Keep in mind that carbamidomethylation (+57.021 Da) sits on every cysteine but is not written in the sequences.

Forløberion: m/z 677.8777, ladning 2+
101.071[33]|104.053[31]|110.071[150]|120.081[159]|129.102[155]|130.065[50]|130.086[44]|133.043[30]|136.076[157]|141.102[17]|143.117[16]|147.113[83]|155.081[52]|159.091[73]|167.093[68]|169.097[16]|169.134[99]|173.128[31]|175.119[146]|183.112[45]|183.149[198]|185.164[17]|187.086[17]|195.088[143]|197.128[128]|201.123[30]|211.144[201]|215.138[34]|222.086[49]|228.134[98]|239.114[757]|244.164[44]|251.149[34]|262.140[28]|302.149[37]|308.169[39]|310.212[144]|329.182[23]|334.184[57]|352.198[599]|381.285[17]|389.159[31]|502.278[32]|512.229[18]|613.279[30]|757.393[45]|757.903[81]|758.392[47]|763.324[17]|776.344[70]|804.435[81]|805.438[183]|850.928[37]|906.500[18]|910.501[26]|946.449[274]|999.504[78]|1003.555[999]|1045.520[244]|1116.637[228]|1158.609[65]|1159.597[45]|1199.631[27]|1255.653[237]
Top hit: THLPAFVEALTR
Estimated probability: 90%
Also possible: -
Mass error: +0.3 ppm; Intensity explained: 53%; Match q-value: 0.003; Source protein: Glutathione transferase (NEMVEDRAFT_v1g179696, A7RMA1); Location: 127-138; Order taken from the database: T1-H2, A5-F6, V7-T11
Fragment assignments: y9 1003.56, b2 239.11, b3 352.20, y10 1116.64, int LP 211.14, int LP-CO 183.15, immonium F 120.08, immonium H 110.07, y1 175.12, int LT-H2O 197.13, b6²⁺ 334.18, int HL 251.15, int LT 215.14, y9²⁺ 502.28, y8 906.50, int PA-CO 141.10, int PA 169.10

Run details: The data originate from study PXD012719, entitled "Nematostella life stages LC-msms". Material from Nematostella vectensis was analysed. The enzyme used for digestion was trypsin. Acquisition instrument: Q Exactive. These are deconvoluted peaks, so an ion of higher charge, the precursor included, can appear at its 1+ m/z.